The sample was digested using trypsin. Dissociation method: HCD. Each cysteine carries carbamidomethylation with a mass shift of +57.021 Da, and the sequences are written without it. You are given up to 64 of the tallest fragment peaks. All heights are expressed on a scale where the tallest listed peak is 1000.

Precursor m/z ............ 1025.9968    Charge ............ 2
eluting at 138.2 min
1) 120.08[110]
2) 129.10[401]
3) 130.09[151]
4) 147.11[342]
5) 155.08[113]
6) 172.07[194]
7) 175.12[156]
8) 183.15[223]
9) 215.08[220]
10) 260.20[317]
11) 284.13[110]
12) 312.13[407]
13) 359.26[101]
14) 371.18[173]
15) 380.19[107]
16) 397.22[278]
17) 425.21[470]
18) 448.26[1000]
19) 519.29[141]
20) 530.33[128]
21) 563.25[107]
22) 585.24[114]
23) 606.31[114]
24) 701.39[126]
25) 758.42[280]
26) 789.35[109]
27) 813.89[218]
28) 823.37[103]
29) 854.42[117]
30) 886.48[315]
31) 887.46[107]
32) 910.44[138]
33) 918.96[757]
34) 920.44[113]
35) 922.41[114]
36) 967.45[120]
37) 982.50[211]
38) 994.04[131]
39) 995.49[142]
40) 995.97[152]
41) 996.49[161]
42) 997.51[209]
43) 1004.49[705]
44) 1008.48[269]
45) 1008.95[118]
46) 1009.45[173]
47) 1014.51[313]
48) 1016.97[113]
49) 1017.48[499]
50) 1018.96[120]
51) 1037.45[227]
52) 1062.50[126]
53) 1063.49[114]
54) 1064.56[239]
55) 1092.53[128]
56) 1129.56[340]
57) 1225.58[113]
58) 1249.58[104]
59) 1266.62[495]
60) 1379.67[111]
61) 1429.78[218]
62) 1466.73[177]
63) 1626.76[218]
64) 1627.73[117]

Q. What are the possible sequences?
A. [Carbamyl]-GNPICSLHDQGAGGNGNVLK (0.99)

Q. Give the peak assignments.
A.
918.96	y18 2+
1017.48	parent-NH3 2+
1266.62	y13
425.21	b4
312.13	b3
129.10	y1-H2O
147.11	y1
1129.56	y12
260.20	y2
886.48	y10
758.42	y8
397.22	a4
1037.45	b9
215.08	b2
813.89	y16 2+
1626.76	y16
997.51	y11-NH3
172.07	int(GN)
1466.73	y15
371.18	int(PIC)
1009.45	a9
130.09	y1-NH3
910.44	y18-NH3 2+
530.33	y5
701.39	y7
967.45	y19-NH3 2+
922.41	b8
585.24	b5
284.13	a3
359.26	y3

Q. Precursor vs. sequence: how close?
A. The calculated m/z comes out at 1025.9898, for an error of +6.8 ppm.

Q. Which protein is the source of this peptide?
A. Phosphoribosylformylglycinamidine synthase (PFAS, O15067), residues 508 to 527.